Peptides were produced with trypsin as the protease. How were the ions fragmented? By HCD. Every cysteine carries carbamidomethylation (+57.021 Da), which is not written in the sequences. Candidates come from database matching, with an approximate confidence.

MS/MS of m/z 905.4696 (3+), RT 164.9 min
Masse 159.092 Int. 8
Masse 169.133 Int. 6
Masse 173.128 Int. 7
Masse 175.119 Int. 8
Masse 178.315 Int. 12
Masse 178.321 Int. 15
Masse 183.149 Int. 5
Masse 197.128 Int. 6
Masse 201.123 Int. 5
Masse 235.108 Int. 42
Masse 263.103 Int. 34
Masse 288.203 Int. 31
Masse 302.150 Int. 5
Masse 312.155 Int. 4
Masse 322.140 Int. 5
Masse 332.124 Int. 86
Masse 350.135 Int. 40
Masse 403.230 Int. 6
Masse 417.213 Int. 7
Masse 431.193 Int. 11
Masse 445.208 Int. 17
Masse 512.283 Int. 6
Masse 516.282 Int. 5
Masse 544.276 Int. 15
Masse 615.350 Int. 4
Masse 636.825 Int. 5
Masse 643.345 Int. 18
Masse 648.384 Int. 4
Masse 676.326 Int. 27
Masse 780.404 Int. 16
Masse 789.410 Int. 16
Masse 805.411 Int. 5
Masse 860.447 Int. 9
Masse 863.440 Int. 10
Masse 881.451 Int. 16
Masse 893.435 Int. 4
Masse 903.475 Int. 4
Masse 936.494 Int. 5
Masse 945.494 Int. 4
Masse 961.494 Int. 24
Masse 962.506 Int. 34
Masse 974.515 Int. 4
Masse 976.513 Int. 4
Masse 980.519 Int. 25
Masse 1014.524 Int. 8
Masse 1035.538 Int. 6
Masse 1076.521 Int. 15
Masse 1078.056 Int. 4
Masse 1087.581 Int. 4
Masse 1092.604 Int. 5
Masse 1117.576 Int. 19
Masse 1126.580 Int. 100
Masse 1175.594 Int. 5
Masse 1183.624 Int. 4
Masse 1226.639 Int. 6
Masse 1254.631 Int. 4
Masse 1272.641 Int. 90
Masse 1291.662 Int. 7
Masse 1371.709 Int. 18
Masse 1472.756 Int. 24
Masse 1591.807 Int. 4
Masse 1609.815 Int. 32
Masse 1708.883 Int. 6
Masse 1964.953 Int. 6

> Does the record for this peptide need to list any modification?
No reportable modification.

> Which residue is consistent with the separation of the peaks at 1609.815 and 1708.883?
The match is valine (V): gap 99.068, residue mass 99.068.

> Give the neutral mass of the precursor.
From (m/z − 1.00728) × 3 we get 2713.387 Da.

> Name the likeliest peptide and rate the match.
  DFSIPGFELVHTVPVDTALGTDDLR - 0.90

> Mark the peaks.
ion	m/z
y1	175.119
y2	288.203
y3	403.230
y6	676.326
y7	789.410
y8	860.447
y9	961.494
y10	1076.521
y11	1175.594
y12	1272.641
y12^2+	636.825
y13	1371.709
y14	1472.756
y15	1609.815
y15^2+	805.411
y16	1708.883
y20^2+	1078.056
y21^2+	1126.580
y23^2+	1226.639
b2	263.103
b3	350.135
y12-H2O	1254.631
y15-H2O	1591.807
y21-H2O^2+	1117.576
y24-NH3^2+	1291.662
b3-H2O	332.124
b4-H2O	445.208
a2	235.108
a3	322.140
internal VP-CO	169.133
internal SI-CO	173.128
internal VP	197.128
internal SI	201.123
internal PGF	302.150
internal PVD	312.155
internal PGFE	431.193
internal PGFEL	544.276
internal PGFELV	643.345

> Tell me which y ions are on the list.
y1, y2, y3, y6, y7, y8, y9, y10, y11, y12, y13, y14, y15, y16, y20, y21 and y23.